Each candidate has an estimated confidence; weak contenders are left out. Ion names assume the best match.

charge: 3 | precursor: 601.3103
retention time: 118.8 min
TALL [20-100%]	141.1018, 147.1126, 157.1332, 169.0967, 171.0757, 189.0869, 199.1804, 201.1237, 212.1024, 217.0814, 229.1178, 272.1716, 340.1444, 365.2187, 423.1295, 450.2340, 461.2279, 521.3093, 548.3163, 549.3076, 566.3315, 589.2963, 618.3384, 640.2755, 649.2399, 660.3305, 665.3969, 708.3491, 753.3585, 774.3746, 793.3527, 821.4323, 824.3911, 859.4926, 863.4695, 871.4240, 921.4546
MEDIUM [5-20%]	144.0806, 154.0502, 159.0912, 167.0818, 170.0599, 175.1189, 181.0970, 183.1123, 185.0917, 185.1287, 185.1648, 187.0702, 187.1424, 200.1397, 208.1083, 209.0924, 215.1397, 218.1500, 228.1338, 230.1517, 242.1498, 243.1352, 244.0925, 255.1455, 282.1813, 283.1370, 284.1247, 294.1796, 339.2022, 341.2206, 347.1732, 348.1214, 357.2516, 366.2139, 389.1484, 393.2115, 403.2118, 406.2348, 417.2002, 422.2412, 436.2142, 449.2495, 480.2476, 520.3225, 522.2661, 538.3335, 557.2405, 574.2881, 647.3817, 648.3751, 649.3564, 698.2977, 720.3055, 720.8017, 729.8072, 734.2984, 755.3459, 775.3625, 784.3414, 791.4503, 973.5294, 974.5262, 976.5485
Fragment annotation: 147.11 is y(1) +K, 218.15 is y(2) +A, 365.22 is y(3) +F, 183.11 is y(3)++, 480.25 is y(4) +D, 640.28 is y(5) +C[Carbamidomethyl], 753.36 is y(6) +I, 824.39 is y(7) +A, 921.45 is y(8) +P, 461.23 is y(8)++, 339.20 is b(3) +QPI, 566.33 is b(6) +AGV, 665.40 is b(7) +V, 200.14 is y(2)-H2O, 201.12 is y(2)-NH3, 208.11 is b(2)-H2O, 209.09 is b(2)-NH3, 393.21 is b(4)-NH3, 449.25 is b(5)-H2O, 450.23 is b(5)-NH3, 548.32 is b(6)-H2O, 549.31 is b(6)-NH3, 647.38 is b(7)-H2O, 648.38 is b(7)-NH3, 863.47 is b(9)-H2O, 538.33 is a(6), 141.10 is internal PA-CO, 157.13 is internal IA-CO, 169.10 is internal PA, 185.13 is internal IA, 189.09 is internal TD-CO, 217.08 is internal TD, 228.13 is internal AGV, 242.15 is internal IAG, 282.18 is internal PIA, 284.12 is internal DPA, 341.22 is internal IAGV, 389.15 is internal IC[Carbamidomethyl]D, 423.13 is internal C[Carbamidomethyl]DF, 557.24 is internal PAIC[Carbamidomethyl]D
Rank 1: QPIAGVVTDPAIC[Carbamidomethyl]DFAK 99%
Calculated mass: 1800.9080 Da
Precursor error: +0.6 ppm
Matched intensity: 55%
Backbone bonds with an ion: 11 of 16

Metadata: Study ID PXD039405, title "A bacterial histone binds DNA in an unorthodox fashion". Sample conditions: organism: Bdellovibrio bacteriovorus; material: cells; extract: whole cell extract; method: Q Exactive, HCD, 120 min gradient. Digestion: trypsin. MS/MS fragmentation: HCD.